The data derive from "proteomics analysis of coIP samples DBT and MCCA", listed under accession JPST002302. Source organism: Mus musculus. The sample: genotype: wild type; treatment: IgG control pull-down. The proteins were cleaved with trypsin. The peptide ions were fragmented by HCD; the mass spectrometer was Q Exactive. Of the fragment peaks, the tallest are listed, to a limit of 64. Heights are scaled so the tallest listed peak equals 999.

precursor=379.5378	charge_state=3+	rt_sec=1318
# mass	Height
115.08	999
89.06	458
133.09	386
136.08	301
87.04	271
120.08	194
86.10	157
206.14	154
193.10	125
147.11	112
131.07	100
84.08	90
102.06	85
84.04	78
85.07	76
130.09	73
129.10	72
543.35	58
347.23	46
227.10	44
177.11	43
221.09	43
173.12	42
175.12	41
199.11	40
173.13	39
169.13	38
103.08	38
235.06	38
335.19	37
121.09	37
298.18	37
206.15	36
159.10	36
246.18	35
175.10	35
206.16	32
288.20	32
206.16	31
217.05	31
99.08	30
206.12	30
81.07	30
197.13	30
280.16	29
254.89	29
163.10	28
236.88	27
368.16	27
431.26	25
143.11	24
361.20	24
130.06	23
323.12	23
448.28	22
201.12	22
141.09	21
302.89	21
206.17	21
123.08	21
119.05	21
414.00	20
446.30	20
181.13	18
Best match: GYFPEPVTVK [99%]
Bonds covered: 7 of 9
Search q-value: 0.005
Observed mass: 1135.592 Da
Peaks accounted for:
147.11	y1
246.18	y2
347.23	y3
446.30	y4
543.35	y5
221.09	b2
368.16	b3
129.10	y1-H2O
130.09	y1-NH3
193.10	a2
84.04	immonium E-H2O
84.08	immonium K-NH3
102.06	immonium E
120.08	immonium F
136.08	immonium Y
121.09	immonium F M+1